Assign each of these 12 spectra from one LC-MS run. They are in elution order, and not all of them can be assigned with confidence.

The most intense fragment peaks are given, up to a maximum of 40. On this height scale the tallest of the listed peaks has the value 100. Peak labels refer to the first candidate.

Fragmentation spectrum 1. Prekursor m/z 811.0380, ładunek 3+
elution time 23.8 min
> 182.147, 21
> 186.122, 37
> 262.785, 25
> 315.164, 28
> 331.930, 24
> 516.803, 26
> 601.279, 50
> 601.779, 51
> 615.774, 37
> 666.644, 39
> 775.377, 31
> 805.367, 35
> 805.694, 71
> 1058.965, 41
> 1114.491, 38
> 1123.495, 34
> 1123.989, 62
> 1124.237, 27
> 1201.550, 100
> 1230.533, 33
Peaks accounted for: 186.122 = b1; 315.164 = b2; 601.279 = y11++; 601.779 = y11++ iso1; 615.774 = b10++; 775.377 = y7; 1058.965 = y19++; 1114.491 = y20-H2O++; 1123.495 = y20++; 1123.989 = y20++ iso1; 1201.550 = y11; 1230.533 = b10
Sequences that fit:
1. (cam)-KEAAEEKEEEPEAEEEEVAAK (0.25)
2. K(cam)EAAEEKEEEPEAEEEEVAAK (0.15)
Observed mass: 2430.092 Da

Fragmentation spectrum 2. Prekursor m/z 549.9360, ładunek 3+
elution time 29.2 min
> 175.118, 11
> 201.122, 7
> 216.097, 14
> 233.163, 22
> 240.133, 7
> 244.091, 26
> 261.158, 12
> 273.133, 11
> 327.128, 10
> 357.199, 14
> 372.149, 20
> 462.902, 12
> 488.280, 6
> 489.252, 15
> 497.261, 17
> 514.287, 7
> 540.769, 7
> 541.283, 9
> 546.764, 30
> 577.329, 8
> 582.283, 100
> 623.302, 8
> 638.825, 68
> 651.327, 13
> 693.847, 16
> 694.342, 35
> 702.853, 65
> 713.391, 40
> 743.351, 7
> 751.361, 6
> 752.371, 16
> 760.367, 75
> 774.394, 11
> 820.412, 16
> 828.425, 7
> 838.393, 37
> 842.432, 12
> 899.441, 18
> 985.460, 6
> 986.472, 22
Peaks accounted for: 175.118 = y1; 201.122 = internal SL; 216.097 = a2; 244.091 = b2; 372.149 = b3; 489.252 = y8++; 546.764 = y9++; 582.283 = y10++; 638.825 = y11++; 693.847 = y12-H2O++; 694.342 = y12-NH3++; 702.853 = y12++; 751.361 = y13-H2O++; 760.367 = y13++
Sequences that fit:
1. (cam)-ADQLADESLESTRR (0.80)
Observed mass: 1646.786 Da

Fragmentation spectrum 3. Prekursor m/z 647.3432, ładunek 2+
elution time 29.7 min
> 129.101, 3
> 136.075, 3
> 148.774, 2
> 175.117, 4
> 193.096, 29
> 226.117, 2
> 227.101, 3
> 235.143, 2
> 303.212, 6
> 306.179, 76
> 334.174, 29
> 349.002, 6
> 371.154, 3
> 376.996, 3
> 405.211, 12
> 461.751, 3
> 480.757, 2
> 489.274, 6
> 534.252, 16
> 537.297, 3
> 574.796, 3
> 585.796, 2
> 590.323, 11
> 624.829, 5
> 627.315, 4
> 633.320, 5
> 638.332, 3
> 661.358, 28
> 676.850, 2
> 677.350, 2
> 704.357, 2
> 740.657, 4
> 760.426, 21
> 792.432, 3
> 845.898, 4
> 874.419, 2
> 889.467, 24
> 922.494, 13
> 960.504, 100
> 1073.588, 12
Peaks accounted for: 136.075 = imm Y; 175.117 = y1; 193.096 = a1; 303.212 = y2; 306.179 = a2; 334.174 = b2; 405.211 = b3; 480.757 = y9++; 489.274 = y4; 534.252 = b4; 537.297 = y10++; 590.323 = y5; 633.320 = b5; 638.332 = parent-H2O++; 661.358 = y6; 704.357 = b6; 760.426 = y7; 889.467 = y8; 960.504 = y9; 1073.588 = y10
Sequences that fit:
1. (cam)-YLAEVATGEKR (0.85)
Theoretical neutral mass: 1292.6725 Da | Precursor mass error: -0.5 ppm | Observed mass: 1292.672 Da

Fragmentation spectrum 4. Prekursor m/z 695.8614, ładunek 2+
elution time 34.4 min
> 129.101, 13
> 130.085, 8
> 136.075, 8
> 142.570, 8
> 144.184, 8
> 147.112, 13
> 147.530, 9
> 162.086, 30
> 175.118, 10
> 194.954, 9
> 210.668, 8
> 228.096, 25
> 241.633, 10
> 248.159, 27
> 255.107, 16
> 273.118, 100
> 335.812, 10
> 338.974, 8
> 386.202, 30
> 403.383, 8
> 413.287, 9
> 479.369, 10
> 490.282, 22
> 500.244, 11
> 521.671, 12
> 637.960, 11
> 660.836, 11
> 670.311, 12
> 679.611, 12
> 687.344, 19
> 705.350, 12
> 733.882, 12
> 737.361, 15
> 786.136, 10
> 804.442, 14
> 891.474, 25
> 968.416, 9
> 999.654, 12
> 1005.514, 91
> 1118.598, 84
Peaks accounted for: 129.101 = y1-H2O; 130.085 = y1-NH3; 147.112 = y1; 248.159 = y2; 255.107 = b2-H2O; 273.118 = b2; 386.202 = b3; 490.282 = y4; 500.244 = b4; 687.344 = parent-NH3++; 804.442 = y7; 891.474 = y8; 1005.514 = y9; 1118.598 = y10
Sequences that fit:
1. (cam)-SQLNSQSVEITK (0.70)
Observed mass: 1389.708 Da

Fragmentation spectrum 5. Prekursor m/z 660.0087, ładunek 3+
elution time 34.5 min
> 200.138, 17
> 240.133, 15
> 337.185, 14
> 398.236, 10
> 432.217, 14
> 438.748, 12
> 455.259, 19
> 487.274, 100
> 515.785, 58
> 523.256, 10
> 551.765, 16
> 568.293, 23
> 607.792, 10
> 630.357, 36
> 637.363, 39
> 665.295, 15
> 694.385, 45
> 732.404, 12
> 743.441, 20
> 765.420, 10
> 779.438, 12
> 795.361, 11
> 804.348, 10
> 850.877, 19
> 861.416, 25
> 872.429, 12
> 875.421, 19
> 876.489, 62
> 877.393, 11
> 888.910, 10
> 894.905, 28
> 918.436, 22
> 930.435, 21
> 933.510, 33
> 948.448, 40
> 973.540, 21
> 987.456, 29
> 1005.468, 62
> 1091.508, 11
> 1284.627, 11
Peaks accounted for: 240.133 = internal PAA; 337.185 = internal PPAA; 398.236 = y4; 438.748 = y10++; 487.274 = y11++; 551.765 = b11++; 637.363 = y7; 665.295 = b6; 779.438 = y9; 876.489 = y10; 918.436 = b9; 973.540 = y11; 987.456 = b10-H2O; 1005.468 = b10
Sequences that fit:
1. GSTH(cam)PQPGVSPPAAPAAPGPK (0.20)
2. (cam)-GSTHPQPGVSPPAAPAAPGPK (0.10)
Observed mass: 1977.004 Da

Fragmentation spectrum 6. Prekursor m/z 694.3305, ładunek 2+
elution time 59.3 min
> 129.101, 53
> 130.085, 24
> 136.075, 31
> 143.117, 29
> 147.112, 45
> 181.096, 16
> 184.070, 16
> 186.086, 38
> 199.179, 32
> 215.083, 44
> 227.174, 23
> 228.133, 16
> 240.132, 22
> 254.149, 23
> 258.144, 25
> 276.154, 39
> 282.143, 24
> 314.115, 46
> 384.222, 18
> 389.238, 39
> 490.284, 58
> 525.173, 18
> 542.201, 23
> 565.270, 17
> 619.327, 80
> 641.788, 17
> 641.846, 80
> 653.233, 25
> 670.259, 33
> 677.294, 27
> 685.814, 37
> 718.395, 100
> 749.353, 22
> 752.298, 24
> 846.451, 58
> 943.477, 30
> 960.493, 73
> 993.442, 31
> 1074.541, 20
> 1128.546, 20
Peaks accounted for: -
Sequences that fit: none found
Observed mass: 1386.646 Da

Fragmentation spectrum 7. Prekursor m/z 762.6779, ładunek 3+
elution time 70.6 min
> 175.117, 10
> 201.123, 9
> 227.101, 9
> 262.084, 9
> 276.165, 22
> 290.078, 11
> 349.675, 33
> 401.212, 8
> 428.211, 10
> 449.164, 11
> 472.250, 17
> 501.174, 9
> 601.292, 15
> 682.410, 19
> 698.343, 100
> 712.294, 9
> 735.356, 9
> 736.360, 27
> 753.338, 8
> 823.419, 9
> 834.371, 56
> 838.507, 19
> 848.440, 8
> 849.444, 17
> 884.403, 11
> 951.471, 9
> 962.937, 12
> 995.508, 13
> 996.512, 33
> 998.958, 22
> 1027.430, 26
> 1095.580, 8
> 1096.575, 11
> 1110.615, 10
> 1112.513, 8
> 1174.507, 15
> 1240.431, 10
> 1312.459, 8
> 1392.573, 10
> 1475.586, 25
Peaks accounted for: 175.117 = y1; 227.101 = internal PE; 349.675 = y6++; 401.212 = y3; 449.164 = internal FGED; 472.250 = y4; 601.292 = y5; 698.343 = y6; 1027.430 = b8; 1112.513 = y10; 1174.507 = b9; 1475.586 = b12
Sequences that fit:
1. (cam)-KEDGTFYEFGEDIPEAPER (0.05)
2. K(cam)EDGTFYEFGEDIPEAPER (0.05)
3. KE(cam)DGTFYEFGEDIPEAPER (0.05)
4. KEDGTFYE(cam)FGEDIPEAPER (0.05)
Observed mass: 2285.012 Da

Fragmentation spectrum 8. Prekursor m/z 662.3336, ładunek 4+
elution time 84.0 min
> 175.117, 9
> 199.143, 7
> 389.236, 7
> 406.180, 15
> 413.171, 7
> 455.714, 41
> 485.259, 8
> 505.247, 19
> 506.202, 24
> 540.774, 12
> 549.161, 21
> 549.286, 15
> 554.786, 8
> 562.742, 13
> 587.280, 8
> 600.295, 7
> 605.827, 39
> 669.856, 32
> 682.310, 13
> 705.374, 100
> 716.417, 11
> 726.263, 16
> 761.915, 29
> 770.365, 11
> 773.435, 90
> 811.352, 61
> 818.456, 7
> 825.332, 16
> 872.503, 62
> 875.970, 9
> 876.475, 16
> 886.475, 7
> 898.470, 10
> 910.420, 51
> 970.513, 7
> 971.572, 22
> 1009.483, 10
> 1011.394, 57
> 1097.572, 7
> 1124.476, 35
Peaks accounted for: 175.117 = y1; 413.171 = b7++; 485.259 = y8++; 506.202 = b9++; 540.774 = y9-NH3++; 549.286 = y9++; 562.742 = b10++; 605.827 = y10++; 669.856 = y11++; 705.374 = y12++; 726.263 = b6; 761.915 = y13++; 818.456 = y14++; 825.332 = b7; 875.970 = y15++; 876.475 = y15++ iso1; 898.470 = y7; 1011.394 = b9; 1097.572 = y9; 1124.476 = b10
Sequences that fit:
1. SNHEEEVADLLAQIQASH(cam)ITVER (0.55)
2. SNHEEEVADLLAQIQASHITVE(cam)R (0.15)
Observed mass: 2645.305 Da

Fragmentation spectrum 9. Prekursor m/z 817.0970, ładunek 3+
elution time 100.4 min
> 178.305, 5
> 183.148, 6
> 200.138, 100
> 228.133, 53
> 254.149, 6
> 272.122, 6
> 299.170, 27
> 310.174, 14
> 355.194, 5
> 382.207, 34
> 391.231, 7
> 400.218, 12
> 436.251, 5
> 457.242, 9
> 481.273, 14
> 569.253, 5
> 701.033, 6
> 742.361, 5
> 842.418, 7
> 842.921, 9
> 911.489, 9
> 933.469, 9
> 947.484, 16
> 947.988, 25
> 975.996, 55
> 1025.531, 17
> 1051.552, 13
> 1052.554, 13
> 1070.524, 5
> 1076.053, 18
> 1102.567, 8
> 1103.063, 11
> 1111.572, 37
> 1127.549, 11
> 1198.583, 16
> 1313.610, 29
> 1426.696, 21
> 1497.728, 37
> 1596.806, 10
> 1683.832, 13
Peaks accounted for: 200.138 = a2; 228.133 = b2; 254.149 = internal VGP; 299.170 = b3; 310.174 = y2; 355.194 = internal TVGP; 382.207 = b4-H2O; 400.218 = b4; 457.242 = y3; 481.273 = b5-H2O; 842.418 = y15++; 842.921 = y15++ iso1; 933.469 = y7; 947.484 = y17++; 947.988 = y17++ iso1; 975.996 = y18++; 1025.531 = y19++; 1070.524 = y8; 1076.053 = y20++; 1102.567 = y21-H2O++; 1103.063 = y21-NH3++; 1111.572 = y21++; 1127.549 = y9; 1198.583 = y10; 1313.610 = y11; 1426.696 = y12; 1497.728 = y13; 1596.806 = y14; 1683.832 = y15
Sequences that fit:
1. (cam)-AVATVGPISVAIDAGHESFLFYK (0.65)
Observed mass: 2448.269 Da

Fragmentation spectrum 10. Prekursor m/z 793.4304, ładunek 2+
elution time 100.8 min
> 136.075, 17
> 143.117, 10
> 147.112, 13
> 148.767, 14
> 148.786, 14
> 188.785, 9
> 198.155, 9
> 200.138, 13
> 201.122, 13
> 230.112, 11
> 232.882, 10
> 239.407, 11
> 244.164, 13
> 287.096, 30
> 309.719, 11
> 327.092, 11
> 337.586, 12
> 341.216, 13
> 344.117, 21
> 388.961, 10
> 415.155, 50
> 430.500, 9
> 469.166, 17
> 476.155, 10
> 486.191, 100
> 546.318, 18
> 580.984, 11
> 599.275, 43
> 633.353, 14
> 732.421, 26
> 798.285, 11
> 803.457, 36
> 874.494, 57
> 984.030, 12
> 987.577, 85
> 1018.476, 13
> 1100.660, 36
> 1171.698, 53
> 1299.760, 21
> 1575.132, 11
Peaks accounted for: 147.112 = y1; 201.122 = internal SI; 287.096 = b2; 327.092 = b3-NH3; 344.117 = b3; 415.155 = b4; 469.166 = b5-NH3; 486.191 = b5; 546.318 = y5; 599.275 = b6; 633.353 = y6; 732.421 = y7; 803.457 = y8; 874.494 = y9; 987.577 = y10; 1100.660 = y11; 1171.698 = y12; 1299.760 = y14
Sequences that fit:
1. (cam)-NDGAAILAAVSSIAQK (0.60)
2. ND(cam)GAAILAAVSSIAQK (0.10)
Observed mass: 1584.846 Da

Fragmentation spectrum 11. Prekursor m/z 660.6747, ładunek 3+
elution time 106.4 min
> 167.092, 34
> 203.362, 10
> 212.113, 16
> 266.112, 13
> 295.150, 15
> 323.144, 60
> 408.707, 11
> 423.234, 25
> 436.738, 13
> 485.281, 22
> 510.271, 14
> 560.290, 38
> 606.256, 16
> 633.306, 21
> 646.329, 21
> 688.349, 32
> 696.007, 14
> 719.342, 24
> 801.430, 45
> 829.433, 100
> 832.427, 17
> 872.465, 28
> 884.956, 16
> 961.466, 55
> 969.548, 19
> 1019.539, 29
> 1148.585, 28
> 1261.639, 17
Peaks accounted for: 167.092 = a1; 295.150 = a2; 323.144 = b2; 423.234 = y3; 436.738 = y7++; 510.271 = y8++; 560.290 = y4; 606.256 = b5; 688.349 = y5; 719.342 = b6; 801.430 = y6; 829.433 = y14++; 832.427 = b7; 872.465 = y7; 884.956 = y15-NH3++; 961.466 = b8; 1019.539 = y8; 1148.585 = y9
Sequences that fit:
1. H(cam)QPADLLEFALQHFTR (0.40)
2. (cam)-HQPADLLEFALQHFTR (0.30)
Observed mass: 1979.002 Da

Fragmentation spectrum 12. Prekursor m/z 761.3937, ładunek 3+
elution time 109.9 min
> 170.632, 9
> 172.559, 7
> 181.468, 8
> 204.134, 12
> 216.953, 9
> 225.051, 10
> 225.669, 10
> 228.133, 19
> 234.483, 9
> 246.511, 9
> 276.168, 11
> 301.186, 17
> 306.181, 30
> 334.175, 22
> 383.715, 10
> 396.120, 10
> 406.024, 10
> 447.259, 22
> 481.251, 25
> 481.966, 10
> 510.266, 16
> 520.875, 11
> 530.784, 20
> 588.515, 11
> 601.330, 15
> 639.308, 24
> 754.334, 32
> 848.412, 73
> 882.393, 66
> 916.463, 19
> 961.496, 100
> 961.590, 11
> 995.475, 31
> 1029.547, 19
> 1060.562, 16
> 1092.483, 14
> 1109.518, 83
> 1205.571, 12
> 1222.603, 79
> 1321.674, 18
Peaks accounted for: 228.133 = internal NL; 276.168 = y2; 306.181 = a2; 334.175 = b2; 447.259 = b3; 510.266 = y4; 601.330 = b5-H2O; 639.308 = y5; 754.334 = y6; 848.412 = b7; 882.393 = y7; 961.496 = b8; 995.475 = y8; 1060.562 = b9; 1092.483 = y9-NH3; 1109.518 = y9; 1205.571 = y10-NH3; 1222.603 = y10; 1321.674 = y11
Sequences that fit:
1. (cam)-IYLTADNLVLNLQDESFTR (0.60)
Observed mass: 2281.159 Da

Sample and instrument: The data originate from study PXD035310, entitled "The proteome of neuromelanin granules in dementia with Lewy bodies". This sample is of Homo sapiens origin. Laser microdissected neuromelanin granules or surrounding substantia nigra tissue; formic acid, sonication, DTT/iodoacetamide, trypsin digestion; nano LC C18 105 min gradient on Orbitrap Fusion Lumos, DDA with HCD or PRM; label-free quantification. Enzyme used for proteolysis: trypsin. Mass spectrometer Orbitrap Fusion Lumos, fragmentation HCD.